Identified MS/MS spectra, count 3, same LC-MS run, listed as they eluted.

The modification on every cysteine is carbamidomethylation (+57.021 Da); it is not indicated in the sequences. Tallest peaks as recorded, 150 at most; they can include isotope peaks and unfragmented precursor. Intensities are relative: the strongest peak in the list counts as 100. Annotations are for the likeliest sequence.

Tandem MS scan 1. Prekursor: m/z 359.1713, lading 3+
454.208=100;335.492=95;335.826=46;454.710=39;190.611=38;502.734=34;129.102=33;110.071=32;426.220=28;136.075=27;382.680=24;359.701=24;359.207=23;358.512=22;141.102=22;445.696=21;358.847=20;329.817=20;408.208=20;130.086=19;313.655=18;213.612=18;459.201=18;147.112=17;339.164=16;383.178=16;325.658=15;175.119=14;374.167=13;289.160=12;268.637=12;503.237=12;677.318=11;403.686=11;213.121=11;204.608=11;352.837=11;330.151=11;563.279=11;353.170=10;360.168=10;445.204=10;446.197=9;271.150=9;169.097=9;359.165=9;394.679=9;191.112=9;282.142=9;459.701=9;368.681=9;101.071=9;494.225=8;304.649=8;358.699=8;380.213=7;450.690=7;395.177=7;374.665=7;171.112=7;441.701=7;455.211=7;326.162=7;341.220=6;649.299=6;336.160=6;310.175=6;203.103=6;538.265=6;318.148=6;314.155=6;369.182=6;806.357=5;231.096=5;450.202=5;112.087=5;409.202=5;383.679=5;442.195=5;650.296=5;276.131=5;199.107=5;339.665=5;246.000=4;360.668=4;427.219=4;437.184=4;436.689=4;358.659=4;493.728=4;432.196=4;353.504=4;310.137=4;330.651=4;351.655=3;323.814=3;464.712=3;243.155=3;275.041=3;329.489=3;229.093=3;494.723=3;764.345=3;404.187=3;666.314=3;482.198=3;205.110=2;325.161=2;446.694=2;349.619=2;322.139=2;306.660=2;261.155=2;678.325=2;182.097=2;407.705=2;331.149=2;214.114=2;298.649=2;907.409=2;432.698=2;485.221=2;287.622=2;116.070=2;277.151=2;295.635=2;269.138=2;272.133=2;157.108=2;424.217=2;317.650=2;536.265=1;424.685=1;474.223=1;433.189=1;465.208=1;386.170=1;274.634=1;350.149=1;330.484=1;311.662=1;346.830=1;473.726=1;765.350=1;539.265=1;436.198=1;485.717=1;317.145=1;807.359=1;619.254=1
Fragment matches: 175.119 -> y1 +R, 289.160 -> y2 +N, 426.220 -> y3 +H, 213.612 -> y3^2, 563.279 -> y4 +H, 282.142 -> y4^2, 677.318 -> y5 +N, 339.164 -> y5^2, 806.357 -> y6 +E, 403.686 -> y6^2, 907.409 -> y7 +T, 454.208 -> y7^2, 502.734 -> y8^2 +P, 335.492 -> y8^3, 169.097 -> b2 +AP, 157.108 -> y1-H2O, 271.150 -> y2-H2O, 272.133 -> y2-NH3, 408.208 -> y3-H2O, 394.679 -> y6-H2O^2, 445.204 -> y7-H2O^2, 445.696 -> y7-NH3^2, 493.728 -> y8-H2O^2, 494.225 -> y8-NH3^2, 442.195 -> b8-H2O^2, 141.102 -> a2, 482.198 -> TENH internal, 110.071 -> Imm-H, 112.087 -> Imm-R-NH3, 214.114 -> y3^2 isotope, 335.826 -> y8^3 isotope, 336.160 -> y8^3 2nd isotope, 339.665 -> y5^2 isotope, 395.177 -> y6-H2O^2 isotope, 404.187 -> y6^2 isotope, 427.219 -> y3 isotope, 446.197 -> y7-NH3^2 isotope, 446.694 -> y7-NH3^2 2nd isotope, 454.710 -> y7^2 isotope, 455.211 -> y7^2 2nd isotope, 494.723 -> y8-NH3^2 isotope, 503.237 -> y8^2 isotope, 678.325 -> y5 isotope, 807.359 -> y6 isotope
Call: APTENHHNR - 99%
Precursor mass error: -3.2 ppm
From protein: Cell cycle progression protein 1 (CCPG1, Q9ULG6)
Measured neutral mass: 1074.492 Da

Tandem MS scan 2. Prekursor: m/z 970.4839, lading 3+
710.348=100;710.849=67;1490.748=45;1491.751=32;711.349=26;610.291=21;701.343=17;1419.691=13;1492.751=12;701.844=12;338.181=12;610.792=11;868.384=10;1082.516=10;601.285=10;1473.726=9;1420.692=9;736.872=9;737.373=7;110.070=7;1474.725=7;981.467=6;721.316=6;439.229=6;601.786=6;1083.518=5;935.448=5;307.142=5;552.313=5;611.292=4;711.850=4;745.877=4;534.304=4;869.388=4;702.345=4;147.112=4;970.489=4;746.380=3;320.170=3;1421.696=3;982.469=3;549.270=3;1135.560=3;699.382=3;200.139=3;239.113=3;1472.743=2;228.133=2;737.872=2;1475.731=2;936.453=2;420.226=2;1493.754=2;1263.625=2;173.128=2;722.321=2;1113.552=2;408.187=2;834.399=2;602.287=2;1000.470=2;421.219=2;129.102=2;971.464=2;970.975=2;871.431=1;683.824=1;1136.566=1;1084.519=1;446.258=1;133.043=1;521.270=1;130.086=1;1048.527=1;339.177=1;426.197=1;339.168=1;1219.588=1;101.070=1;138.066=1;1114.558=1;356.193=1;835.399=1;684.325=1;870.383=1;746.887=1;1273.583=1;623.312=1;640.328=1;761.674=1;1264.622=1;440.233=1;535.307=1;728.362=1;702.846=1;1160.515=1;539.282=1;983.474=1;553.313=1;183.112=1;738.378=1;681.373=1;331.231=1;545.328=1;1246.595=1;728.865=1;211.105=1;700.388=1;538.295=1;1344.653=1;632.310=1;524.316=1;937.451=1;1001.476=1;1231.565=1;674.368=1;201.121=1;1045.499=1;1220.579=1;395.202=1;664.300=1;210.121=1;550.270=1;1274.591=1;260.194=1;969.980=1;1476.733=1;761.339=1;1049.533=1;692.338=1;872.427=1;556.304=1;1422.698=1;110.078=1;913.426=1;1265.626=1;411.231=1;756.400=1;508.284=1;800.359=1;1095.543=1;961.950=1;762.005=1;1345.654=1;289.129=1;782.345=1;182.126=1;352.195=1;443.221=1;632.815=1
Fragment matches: 147.112 -> y1 +K, 260.194 -> y2 +L, 331.231 -> y3 +A, 446.258 -> y4 +D, 545.328 -> y5 +V, 674.368 -> y6 +E, 834.399 -> y7 +C, 935.448 -> y8 +T, 1048.527 -> y9 +L, 1135.560 -> y10 +S, 1263.625 -> y11 +Q, 1490.748 -> y13 +QV, 745.877 -> y13^2, 1419.691 -> b11, 710.348 -> b11^2, 129.102 -> y1-H2O, 130.086 -> y1-NH3, 1246.595 -> y11-NH3, 623.312 -> y11-H2O^2, 1472.743 -> y13-H2O, 1473.726 -> y13-NH3, 736.872 -> y13-H2O^2, 352.195 -> b3-H2O, 701.343 -> b11-H2O^2, 173.128 -> SL-CO internal, 183.112 -> SL-H2O internal, 200.139 -> AK internal, 201.121 -> SL internal, 228.133 -> QV internal, 320.170 -> YR internal, 356.193 -> QVQ internal, 443.221 -> QVQS internal, 101.070 -> Imm-Q, 133.043 -> Imm-C(cam), 701.844 -> b11-H2O^2 isotope, 702.345 -> b11-H2O^2 2nd isotope, 702.846 -> b11-H2O^2 3rd isotope, 710.849 -> b11^2 isotope, 711.349 -> b11^2 2nd isotope, 711.850 -> b11^2 3rd isotope, 737.373 -> y13-H2O^2 isotope, 737.872 -> y13-H2O^2 2nd isotope, 738.378 -> y13-H2O^2 3rd isotope, 746.380 -> y13^2 isotope, 746.887 -> y13^2 2nd isotope, 835.399 -> y7 isotope, 936.453 -> y8 isotope, 937.451 -> y8 2nd isotope, 1049.533 -> y9 isotope, 1136.566 -> y10 isotope, 1264.622 -> y11 isotope, 1265.626 -> y11 2nd isotope, 1420.692 -> b11 isotope, 1421.696 -> b11 2nd isotope, 1422.698 -> b11 3rd isotope, 1474.725 -> y13-NH3 isotope, 1475.731 -> y13-NH3 2nd isotope, 1476.733 -> y13-NH3 3rd isotope, 1491.751 -> y13 isotope, 1492.751 -> y13 2nd isotope, 1493.754 -> y13 3rd isotope
Call: (+42.01)-QAKQESTEYRRQVQSLTCEVDALK - 90%
Precursor mass error: -1.7 ppm
From protein: Vimentin (VIM, P08670)
Measured neutral mass: 2908.430 Da

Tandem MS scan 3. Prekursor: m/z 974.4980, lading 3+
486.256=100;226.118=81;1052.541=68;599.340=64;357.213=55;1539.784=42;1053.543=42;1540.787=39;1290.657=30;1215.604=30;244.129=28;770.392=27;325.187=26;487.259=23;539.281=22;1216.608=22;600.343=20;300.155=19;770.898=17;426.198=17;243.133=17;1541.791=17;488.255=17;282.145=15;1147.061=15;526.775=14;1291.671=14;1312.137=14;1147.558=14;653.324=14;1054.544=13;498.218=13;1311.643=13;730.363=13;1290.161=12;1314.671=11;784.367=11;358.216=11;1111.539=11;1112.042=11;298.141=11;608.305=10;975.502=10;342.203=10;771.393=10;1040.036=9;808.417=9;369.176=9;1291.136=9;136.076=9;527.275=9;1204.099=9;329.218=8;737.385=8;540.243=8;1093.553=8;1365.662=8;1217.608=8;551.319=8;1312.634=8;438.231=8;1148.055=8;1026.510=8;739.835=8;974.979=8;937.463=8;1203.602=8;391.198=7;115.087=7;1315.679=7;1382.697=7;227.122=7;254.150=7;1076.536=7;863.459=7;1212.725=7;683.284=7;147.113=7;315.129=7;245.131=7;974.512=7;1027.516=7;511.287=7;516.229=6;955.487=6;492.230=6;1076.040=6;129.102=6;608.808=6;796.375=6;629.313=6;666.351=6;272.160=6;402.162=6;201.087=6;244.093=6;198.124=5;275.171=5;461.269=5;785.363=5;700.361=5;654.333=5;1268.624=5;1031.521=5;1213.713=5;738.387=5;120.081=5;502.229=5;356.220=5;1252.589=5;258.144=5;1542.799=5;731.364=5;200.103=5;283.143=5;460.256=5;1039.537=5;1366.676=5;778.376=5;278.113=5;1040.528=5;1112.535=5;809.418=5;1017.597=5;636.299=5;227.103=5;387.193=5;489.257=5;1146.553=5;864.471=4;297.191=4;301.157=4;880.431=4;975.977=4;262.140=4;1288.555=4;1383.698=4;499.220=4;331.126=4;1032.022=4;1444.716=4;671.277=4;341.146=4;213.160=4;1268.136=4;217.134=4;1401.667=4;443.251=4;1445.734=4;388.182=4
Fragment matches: 147.113 -> y1 +K, 275.171 -> y2 +Q, 438.231 -> y3 +Y, 551.319 -> y4 +L, 666.351 -> y5 +D, 737.385 -> y6 +A, 808.417 -> y7 +A, 955.487 -> y8 +F, 1052.541 -> y9 +P, 526.775 -> y9^2, 1215.604 -> y10 +Y, 608.305 -> y10^2, 1314.671 -> y11 +V, 1539.784 -> y13 +PQ, 770.392 -> y13^2, 1039.537 -> y18^2, 244.129 -> b2 +(+43.01)-TV, 357.213 -> b3 +L, 486.256 -> b4 +E, 599.340 -> b5 +L, 1382.697 -> b12, 129.102 -> y1-H2O, 258.144 -> y2-NH3, 226.118 -> b2-H2O, 1252.589 -> b11-NH3, 1365.662 -> b12-NH3, 329.218 -> a3, 200.103 -> AQ internal, 201.087 -> EA internal, 213.160 -> VL internal, 227.103 -> PE internal, 243.133 -> LE internal, 245.131 -> LM internal, 298.141 -> PEA internal, 300.155 -> ADL internal, 325.187 -> PQV internal, 341.146 -> NPE internal, 342.203 -> VLE internal, 356.220 -> LEL internal, 391.198 -> QVY internal, 426.198 -> PEAQ internal, 487.259 -> LELM internal, 502.229 -> PFAAD internal, 539.281 -> PEAQL internal, 120.081 -> Imm-F, 136.076 -> Imm-Y, 227.122 -> b2-H2O isotope, 301.157 -> ADL internal isotope, 358.216 -> b3 isotope, 527.275 -> y9^2 isotope, 600.343 -> b5 isotope, 608.808 -> y10^2 isotope, 738.387 -> y6 isotope, 770.898 -> y13^2 isotope, 771.393 -> y13^2 2nd isotope, 809.418 -> y7 isotope, 1040.036 -> y18^2 isotope, 1053.543 -> y9 isotope, 1054.544 -> y9 2nd isotope, 1216.608 -> y10 isotope, 1217.608 -> y10 2nd isotope, 1315.679 -> y11 isotope, 1366.676 -> b12-NH3 isotope, 1383.698 -> b12 isotope, 1540.787 -> y13 isotope, 1541.791 -> y13 2nd isotope, 1542.799 -> y13 3rd isotope
Call: (+43.01)-TVLELMNPEAQLPQVYPFAADLYQK - 99%
Precursor mass error: +1.4 ppm
From protein: Ras GTPase-activating-like protein IQGAP1 (IQGAP1, P46940)
Measured neutral mass: 2920.472 Da

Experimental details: Organism: Homo sapiens. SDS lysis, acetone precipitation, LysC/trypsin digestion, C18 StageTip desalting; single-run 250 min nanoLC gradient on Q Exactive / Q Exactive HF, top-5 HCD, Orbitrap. Conditions of this sample: material: cell line; strain: 59M. The protein sample was treated with trypsin for digestion. Precursors were fragmented using HCD.